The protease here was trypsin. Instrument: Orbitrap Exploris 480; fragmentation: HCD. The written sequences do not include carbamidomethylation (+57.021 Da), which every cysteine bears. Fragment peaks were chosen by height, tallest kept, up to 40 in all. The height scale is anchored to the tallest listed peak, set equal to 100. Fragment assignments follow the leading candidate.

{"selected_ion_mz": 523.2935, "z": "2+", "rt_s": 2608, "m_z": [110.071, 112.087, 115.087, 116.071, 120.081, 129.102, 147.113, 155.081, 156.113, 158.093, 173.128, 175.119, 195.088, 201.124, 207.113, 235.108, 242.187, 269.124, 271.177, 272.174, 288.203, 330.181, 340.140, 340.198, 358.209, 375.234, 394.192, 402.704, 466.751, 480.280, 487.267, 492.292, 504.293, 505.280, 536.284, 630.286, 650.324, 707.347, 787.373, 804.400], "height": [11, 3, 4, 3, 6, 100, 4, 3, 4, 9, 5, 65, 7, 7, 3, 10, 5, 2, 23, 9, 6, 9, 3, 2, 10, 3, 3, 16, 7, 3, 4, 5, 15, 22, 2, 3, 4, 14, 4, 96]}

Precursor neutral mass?
The calculation (m/z − 1.00728) × 2 returns 1044.572 Da.

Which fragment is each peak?
112.087 is imm. R-NH3; 120.081 is imm. F; 155.081 is int(PG); 158.093 is y1-NH3; 175.119 is y1; 242.187 is b2; 269.124 is int(PGN); 394.192 is y7-NH3²⁺; 402.704 is y7²⁺; 466.751 is y8²⁺; 492.292 is b5-H2O; 536.284 is y4; 630.286 is int(PGNFVD); 650.324 is y5; 707.347 is y6; 787.373 is y7-NH3; 804.400 is y7

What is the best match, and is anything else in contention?
IKPGNFVDR
Posterior probability: 99%
Other possibilities: none in contention

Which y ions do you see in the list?
y1, y4, y5, y6, y7 and y8.

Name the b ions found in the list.
b2.

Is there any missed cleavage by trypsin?
No.